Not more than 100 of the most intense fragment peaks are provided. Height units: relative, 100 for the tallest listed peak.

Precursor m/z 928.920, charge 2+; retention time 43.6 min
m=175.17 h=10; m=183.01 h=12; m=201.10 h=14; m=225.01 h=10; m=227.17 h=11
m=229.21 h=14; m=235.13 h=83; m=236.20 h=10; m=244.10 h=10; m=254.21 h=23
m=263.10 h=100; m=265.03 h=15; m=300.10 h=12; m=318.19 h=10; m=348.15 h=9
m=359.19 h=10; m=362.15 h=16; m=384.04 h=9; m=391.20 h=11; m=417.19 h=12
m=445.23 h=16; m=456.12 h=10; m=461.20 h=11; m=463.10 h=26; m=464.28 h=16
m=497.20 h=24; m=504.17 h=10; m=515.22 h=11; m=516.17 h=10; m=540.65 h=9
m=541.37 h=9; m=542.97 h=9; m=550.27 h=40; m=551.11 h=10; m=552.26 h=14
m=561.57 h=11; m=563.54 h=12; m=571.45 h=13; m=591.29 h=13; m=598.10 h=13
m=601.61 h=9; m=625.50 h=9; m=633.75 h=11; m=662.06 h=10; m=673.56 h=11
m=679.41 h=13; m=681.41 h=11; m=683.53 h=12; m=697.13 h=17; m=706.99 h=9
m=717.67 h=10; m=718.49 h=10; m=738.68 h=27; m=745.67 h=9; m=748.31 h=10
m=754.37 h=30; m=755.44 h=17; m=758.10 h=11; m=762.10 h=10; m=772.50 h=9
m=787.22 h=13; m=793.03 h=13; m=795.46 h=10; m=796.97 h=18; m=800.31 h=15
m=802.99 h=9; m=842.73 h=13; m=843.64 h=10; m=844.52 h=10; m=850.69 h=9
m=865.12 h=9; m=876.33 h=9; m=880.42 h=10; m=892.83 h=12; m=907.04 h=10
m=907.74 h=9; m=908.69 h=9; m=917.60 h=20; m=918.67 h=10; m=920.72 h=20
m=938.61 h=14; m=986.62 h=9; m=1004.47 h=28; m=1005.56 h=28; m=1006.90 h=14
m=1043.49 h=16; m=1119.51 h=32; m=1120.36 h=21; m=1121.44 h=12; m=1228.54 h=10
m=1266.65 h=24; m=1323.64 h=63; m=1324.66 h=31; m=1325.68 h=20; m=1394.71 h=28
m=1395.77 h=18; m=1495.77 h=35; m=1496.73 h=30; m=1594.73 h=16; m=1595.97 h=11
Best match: YVVTAGFDSYGFSDSNK - high
Elemental formula: C84H117N19O29
Share of listed intensity explained: 42%
Protein match: Ig-like, group 2 (Ccel_3406, B8I1Q9)
Residues: 913-929
Species: Ruminiclostridium cellulolyticum
Measured neutral mass: 1855.825 Da
Order not shown by the fragments: Y1-V2, T4-A5, G11-F12, S13-D14, S15-K17
Peak annotations:
a2	235.13
b2	263.10
y3	348.15
b3	362.15
b4-18 or y4-18	445.23
y4 or b4	463.10
y5	550.27
y5 iso1	551.11
b6	591.29
y7	754.37
y7 iso1	755.44
y8	917.60
y8 iso1	918.67
y9	1004.47
y10	1119.51
y10 iso1	1120.36
y11	1266.65
y12	1323.64
y12 iso1	1324.66
y13 or b13	1394.71
y14	1495.77
y14 iso1	1496.73
y15	1594.73

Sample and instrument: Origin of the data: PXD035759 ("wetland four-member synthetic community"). Cell pellets lysed in SDS/DTT buffer at 60 °C, TCA/acetone precipitation, filter-aided sample preparation with Trypsin/LysC digestion; 2D-LC-MS/MS, label-free, on an Orbitrap instrument. The sample: organism: Ruminiclostridium cellulolyticum + Desulfovibrio vulgaris + Methanospirillum hungatei + Methanosaeta concilii; strain: H10 + Hildenborough + JF-1 + GP6; material: cells (quad-culture cell pellet); medium: modified VM medium with 10 g/L cellulose. The protease used was trypsin. Acquisition: HCD on LTQ Orbitrap Elite. Fragments were measured at unit resolution, so match them within 0.5 m/z.